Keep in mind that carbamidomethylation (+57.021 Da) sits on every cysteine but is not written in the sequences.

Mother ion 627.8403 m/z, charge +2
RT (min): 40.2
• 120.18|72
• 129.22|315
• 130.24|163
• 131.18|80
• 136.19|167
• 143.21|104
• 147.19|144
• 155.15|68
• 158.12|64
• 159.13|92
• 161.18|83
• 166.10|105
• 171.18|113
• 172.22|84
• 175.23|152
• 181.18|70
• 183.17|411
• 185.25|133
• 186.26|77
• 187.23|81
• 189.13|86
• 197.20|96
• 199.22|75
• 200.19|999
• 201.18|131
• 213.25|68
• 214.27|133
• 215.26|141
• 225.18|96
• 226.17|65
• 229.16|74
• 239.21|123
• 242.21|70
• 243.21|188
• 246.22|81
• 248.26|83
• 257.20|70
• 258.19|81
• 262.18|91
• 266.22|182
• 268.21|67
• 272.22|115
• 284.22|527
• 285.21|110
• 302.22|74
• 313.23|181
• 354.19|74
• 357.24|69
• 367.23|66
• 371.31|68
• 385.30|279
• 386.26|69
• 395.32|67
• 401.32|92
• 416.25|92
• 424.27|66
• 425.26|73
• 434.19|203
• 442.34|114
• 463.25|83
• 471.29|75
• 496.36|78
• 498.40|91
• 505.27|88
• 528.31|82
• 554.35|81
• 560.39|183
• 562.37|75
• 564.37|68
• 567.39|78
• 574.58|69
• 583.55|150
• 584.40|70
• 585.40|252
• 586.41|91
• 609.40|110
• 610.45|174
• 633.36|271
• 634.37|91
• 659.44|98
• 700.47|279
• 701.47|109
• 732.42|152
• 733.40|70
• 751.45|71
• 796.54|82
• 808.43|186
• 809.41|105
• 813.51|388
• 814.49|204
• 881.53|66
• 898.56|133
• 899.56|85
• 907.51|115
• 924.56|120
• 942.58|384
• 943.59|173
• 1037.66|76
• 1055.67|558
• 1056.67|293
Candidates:
* AQLELDSLTHK [very strong, 99%]
Mods: none
Precursor error: +3.6 ppm
Share of listed intensity explained: 47%
Source protein: Dynein heavy chain, putative (Tb03.27F10.490, Q57WX6)
Location: 1111-1121
Species: Trypanosoma brucei
Neutral mass: 1253.666 Da
Annotated peaks: 129.22 y1-H2O | 147.19 y1 | 183.17 b2-NH3 | 200.19 b2 | 266.22 y2-H2O | 284.22 y2 | 313.23 b3 | 367.23 y3-H2O | 385.30 y3 | 386.26 y3 13C | 424.27 b4-H2O | 425.26 b4-NH3 | 442.34 b4 | 498.40 y4 | 567.39 y5-H2O | 585.40 y5 | 586.41 y5 13C | 700.47 y6 | 701.47 y6 13C | 796.54 y7-NH3 | 813.51 y7 | 814.49 y7 13C | 924.56 y8-H2O | 942.58 y8 | 943.59 y8 13C | 1037.66 y9-H2O | 1055.67 y9 | 1056.67 y9 13C

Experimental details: The biological source of the sample is Trypanosoma brucei. The sample: strain: procyclic form 29-13; material: mitochondrial extract; extract: streptavidin pulldown of biotinylated proteins; genotype: RESC8-TurboID, RESC14 RNAi. Protease for the digest: trypsin. Run on Orbitrap Fusion Lumos, fragmented with HCD. Fragment tolerance: 0.5 m/z.